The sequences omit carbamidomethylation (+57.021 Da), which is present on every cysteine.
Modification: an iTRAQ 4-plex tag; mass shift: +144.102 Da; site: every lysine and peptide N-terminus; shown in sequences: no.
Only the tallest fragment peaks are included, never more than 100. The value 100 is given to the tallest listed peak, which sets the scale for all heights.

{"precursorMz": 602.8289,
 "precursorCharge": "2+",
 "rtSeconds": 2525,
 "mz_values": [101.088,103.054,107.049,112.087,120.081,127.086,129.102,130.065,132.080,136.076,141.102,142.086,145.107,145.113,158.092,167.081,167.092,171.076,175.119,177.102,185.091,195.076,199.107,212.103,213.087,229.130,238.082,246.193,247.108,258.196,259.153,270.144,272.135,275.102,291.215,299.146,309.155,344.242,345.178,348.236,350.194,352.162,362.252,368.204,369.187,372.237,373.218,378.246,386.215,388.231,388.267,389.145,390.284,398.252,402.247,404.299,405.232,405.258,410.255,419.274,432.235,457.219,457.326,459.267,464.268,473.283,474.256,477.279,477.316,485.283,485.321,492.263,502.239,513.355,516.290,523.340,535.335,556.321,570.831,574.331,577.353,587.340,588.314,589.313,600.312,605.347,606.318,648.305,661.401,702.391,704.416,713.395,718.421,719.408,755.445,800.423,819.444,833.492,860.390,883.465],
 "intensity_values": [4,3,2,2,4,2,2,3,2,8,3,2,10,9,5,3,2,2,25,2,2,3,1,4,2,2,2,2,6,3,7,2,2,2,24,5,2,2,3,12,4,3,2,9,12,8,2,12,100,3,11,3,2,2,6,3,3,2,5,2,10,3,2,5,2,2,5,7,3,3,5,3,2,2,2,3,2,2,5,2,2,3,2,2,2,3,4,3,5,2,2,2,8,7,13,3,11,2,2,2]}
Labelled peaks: 175.119 = y1; 386.215 = y3; 600.312 = y5; 713.395 = y6; 800.423 = y7; 258.196 = b1; 405.232 = b2; 492.263 = b3; 605.347 = b4; 704.416 = b5; 819.444 = b6; 158.092 = y1-NH3; 272.135 = y2-NH3; 368.204 = y3-H2O; 369.187 = y3-NH3; 883.465 = y8-CH4SO; 474.256 = b3-H2O; 587.340 = b4-H2O; 755.445 = b6-CH4SO; 464.268 = a3; 577.353 = a4; 570.831 = parent-CH4SO++; 112.087 = imm(R-NH3)
Candidate: IM[Oxidation]SIVDPNR
Est. probability: 0.99
Molecular formula: C48[13C]3H89N14[15N]O16S; Precursor error: +2.4 ppm; Share of listed intensity explained: 42%; Bonds covered: 7 of 8; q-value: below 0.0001; Organism: Homo sapiens; Measured neutral mass: 1203.643 Da; Residues whose order the peaks leave open: P7-N8

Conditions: The sample material stems from Homo sapiens. Pooled tissue disrupted in liquid nitrogen, lysed in 0.5% SDS/100 mM TEAB, BCA assay; serum pooled and depleted with MARS-14 column; iTRAQ labelling; LC-MS/MS on LTQ Orbitrap. Recorded for this sample: material: brain vessel tissue; groups in itraq mix: control and three intracranial aneurysm subgroups (pooled). The peptides come from proteins digested with trypsin. Instrument used: LTQ Orbitrap. Fragmentation used: HCD.